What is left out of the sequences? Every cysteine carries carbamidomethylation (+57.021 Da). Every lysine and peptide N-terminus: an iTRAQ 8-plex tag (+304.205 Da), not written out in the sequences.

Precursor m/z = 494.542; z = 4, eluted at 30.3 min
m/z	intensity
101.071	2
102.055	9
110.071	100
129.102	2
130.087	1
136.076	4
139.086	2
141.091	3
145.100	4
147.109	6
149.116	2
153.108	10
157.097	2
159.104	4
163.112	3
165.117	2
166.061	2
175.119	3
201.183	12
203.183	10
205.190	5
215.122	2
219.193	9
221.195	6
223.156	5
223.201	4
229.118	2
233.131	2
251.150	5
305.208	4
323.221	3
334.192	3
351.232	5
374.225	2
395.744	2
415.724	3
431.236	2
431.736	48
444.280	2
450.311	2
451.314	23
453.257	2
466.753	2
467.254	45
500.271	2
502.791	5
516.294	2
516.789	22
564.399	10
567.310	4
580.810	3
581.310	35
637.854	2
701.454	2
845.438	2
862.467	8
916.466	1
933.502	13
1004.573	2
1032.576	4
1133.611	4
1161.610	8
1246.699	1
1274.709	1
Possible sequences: {"RTANDAVELHIK": "high, 99%"}
Modified residues: only the fixed ones
Formula: C72[13C]14H147N25[15N]2O25
Calculated monoisotopic mass: 1974.1472 Da
Share of listed intensity explained: 72%
Bond coverage: 8 of 11
Residues the ladder does not order: R1-N4
Peaks accounted for:
110.071 H immonium
431.736 b5(2+)
467.254 b6(2+)
581.310 b8(2+)
451.314 y1
516.789 b7(2+)
933.502 b6
564.399 y2
102.055 E immonium
862.467 b5
1161.610 b8
251.150 LH internal
223.156 LH-28 internal
351.232 y3(2+)
1133.611 a8
1032.576 b7
637.854 b9(2+)
1004.573 a7
374.225 b4(2+)
701.454 y3
845.438 b5-17
229.118 VE internal
916.466 b6-17
1274.709 b9
1246.699 a9

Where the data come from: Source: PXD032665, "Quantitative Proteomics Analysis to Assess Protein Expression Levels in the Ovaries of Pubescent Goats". The sample was taken from Capra hircus. Sample details: strain: Anhui white goat; material: ovary; itraq mix: prepubertal and pubertal ovaries. Peptides were produced with trypsin as the protease. What were the spectra measured on? Q Exactive HF.